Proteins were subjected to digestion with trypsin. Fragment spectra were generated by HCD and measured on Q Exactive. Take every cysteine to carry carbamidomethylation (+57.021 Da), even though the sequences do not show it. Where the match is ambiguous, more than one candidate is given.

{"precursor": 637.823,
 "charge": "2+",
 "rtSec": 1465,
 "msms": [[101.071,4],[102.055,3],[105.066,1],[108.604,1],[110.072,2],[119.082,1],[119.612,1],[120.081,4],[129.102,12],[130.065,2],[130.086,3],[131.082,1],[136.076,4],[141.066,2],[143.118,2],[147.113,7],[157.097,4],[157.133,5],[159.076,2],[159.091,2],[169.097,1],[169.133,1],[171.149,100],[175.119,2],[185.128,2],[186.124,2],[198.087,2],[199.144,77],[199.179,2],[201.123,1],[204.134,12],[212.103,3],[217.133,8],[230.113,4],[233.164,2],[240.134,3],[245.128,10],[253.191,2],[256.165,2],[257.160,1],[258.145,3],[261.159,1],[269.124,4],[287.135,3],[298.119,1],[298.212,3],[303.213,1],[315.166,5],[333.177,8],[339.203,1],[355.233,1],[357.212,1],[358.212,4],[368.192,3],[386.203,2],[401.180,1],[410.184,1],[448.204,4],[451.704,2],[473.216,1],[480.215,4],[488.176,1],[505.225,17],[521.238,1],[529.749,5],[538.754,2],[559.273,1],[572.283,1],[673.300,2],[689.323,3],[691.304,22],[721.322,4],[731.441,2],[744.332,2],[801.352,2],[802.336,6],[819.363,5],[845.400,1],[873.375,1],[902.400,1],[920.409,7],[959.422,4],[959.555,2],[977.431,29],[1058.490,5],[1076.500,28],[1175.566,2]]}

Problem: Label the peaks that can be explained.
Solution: 171.15 -> a2; 199.14 -> b2; 977.43 -> y9; 1076.50 -> y10; 691.30 -> y6; 505.23 -> y5; 129.10 -> y1-H2O; 204.13 -> y2; 333.18 -> y3; 920.41 -> y8; 147.11 -> y1; 802.34 -> y7-NH3; 315.17 -> y3-H2O; 819.36 -> y7; 529.75 -> y10-H2O 2+; 1058.49 -> y10-H2O; 101.07 -> immonium Q; 959.42 -> y9-H2O; 269.12 -> internal-GTQ-H2O; 157.10 -> internal-VG; 448.20 -> y4; 230.11 -> internal-TQ; 480.22 -> y9-H2O 2+; 130.09 -> y1-NH3; 298.21 -> b3; 212.10 -> internal-TQ-H2O; 240.13 -> internal-VGT-H2O; 102.06 -> immonium E; 258.15 -> internal-VGT; 287.14 -> internal-GTQ; 186.12 -> y2-H2O; 256.17 -> internal-VVG; 159.08 -> internal-GT; 801.35 -> y7-H2O; 451.70 -> y8-H2O 2+; 141.07 -> internal-GT-H2O; 1175.57 -> y11; 386.20 -> internal-VGTQ; 159.09 -> immonium W; 673.30 -> y6-H2O; 538.75 -> y10 2+; 131.08 -> internal-GT-CO; 410.18 -> y7 2+; 355.23 -> b4; 401.18 -> y7-H2O 2+; 473.22 -> internal-GTQW; 902.40 -> y8-H2O; 357.21 -> internal-VVGT; 488.18 -> internal-WGDE

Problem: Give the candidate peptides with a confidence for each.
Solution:
1) VVVGTQWGDEGK (firm, 99%)

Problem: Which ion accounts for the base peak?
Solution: The peak at m/z 171.149 comes from a2, that is, the first 2 residues (VV), charge 1+, minus CO.

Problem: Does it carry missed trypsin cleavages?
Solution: None.

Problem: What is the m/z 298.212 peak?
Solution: Assignment for m/z 298.212: b3, i.e. the first 3 residues (VVV), charge 1+.